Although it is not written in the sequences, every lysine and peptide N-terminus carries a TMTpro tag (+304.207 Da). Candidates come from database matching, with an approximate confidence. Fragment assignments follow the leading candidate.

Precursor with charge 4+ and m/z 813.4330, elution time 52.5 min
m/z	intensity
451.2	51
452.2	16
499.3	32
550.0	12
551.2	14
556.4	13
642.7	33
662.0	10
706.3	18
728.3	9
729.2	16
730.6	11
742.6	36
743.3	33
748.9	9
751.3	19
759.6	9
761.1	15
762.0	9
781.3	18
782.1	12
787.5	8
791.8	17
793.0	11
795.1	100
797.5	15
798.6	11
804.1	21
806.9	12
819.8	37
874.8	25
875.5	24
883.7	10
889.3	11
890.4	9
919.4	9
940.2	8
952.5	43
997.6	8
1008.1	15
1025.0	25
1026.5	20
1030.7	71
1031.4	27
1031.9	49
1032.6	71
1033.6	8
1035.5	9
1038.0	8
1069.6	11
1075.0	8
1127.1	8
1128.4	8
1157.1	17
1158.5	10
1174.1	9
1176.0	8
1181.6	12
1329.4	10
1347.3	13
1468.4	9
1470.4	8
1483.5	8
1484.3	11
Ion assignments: {"451.2": "y1", "883.7": "y2", "997.6": "y3", "499.3": "y3++", "819.8": "y9++", "952.5": "y11++", "1181.6": "y16++", "889.3": "b5", "742.6": "b11++", "806.9": "b12++", "919.4": "b14++", "452.2": "y1 isotope"}
Candidate sequences:
1. EEVVQGQTTAHQPQEGDDNKK (99%)
Elemental formula: C119[13C]21H227N33[15N]6O48 | Theoretical neutral mass: 3249.7047 Da | Intensity explained: 23% | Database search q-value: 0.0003 | Order not shown by the fragments: E1-Q5, G6-A10, P13-Q14, E15-D18

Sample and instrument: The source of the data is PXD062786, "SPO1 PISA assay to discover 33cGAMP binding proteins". Species of origin: Bacillus phage SPO1. Experimental condition: material: phage-infected cell lysate; extract: soluble protein after heat treatment (PISA); multiplexed conditions: buffer control, 3′3′-cGAMP 200 µM, 3′3′-cGG 200 µM; heat gradient 48–58 °C. The proteins underwent trypsin digestion. Instrument: Orbitrap Eclipse; fragmentation: CID. Fragment m/z values are accurate only to about 0.5.